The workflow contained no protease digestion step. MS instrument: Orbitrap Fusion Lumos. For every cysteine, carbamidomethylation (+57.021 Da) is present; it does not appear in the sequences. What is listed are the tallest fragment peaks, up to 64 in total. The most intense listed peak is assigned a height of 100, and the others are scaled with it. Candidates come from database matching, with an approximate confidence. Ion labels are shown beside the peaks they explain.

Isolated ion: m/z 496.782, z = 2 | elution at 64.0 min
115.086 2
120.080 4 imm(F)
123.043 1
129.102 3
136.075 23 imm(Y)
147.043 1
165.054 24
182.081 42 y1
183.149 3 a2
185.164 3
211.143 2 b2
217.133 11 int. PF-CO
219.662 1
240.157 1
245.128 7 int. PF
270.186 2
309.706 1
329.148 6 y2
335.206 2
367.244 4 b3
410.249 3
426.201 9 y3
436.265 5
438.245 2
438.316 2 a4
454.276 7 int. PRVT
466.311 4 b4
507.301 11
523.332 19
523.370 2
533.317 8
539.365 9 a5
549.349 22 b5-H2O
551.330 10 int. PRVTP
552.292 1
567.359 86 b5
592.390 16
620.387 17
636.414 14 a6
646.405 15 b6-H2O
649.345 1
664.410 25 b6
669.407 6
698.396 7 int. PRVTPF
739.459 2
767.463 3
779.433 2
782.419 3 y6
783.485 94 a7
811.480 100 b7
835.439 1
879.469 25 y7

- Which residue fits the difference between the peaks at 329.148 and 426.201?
  Observed 97.053, residue mass 97.053, matched to proline (P).

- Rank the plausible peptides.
  LPRVTPFY
Est. probability: 0.99
Next best: n/a

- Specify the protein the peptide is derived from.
  Ornithine decarboxylase (ODC1, P11926, Homo sapiens), residues 59 to 66.

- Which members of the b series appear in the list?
  b2, b3, b4, b5, b6 and b7.